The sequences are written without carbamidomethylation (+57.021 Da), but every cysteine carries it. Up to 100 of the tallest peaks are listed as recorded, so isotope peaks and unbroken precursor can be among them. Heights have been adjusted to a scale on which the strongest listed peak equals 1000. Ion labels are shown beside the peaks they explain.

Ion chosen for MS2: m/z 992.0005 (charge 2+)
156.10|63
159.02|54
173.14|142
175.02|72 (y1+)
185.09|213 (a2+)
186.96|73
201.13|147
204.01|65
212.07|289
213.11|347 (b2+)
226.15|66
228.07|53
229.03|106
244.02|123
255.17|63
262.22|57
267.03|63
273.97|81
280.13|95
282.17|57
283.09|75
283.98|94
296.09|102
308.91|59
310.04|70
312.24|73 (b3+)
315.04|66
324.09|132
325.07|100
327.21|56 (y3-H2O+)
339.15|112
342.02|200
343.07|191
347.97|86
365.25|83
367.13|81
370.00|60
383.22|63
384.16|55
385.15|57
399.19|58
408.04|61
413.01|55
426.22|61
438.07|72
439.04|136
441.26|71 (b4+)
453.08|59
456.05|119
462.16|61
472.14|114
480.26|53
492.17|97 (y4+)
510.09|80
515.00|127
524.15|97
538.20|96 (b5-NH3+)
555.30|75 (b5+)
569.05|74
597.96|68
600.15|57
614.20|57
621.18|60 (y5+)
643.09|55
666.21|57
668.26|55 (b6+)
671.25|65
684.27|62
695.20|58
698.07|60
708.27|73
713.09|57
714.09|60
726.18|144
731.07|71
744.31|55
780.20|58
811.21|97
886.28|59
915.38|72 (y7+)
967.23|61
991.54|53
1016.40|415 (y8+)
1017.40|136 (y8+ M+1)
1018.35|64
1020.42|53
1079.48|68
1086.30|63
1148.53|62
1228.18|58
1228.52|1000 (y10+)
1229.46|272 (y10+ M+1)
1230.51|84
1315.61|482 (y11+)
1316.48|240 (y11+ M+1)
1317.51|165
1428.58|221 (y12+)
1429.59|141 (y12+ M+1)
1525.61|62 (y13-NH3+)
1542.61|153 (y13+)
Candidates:
1. VLVENLSPDTMYEFAVR (99%)
Modifications: none | Elemental formula: C89H139N21O28S | Calculated mass: 1981.9819 Da | Precursor error: +2.3 ppm | Explained intensity: 41% | Backbone bonds with an ion: 11 of 16 | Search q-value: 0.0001 | Observed mass: 1981.986 Da | Order not fixed by the main ion series: V1-L2, P8-D9, M11-Y12, F14-V16

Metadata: enzyme=trypsin. Fragmented by HCD. Fragment tolerance: 0.5 m/z.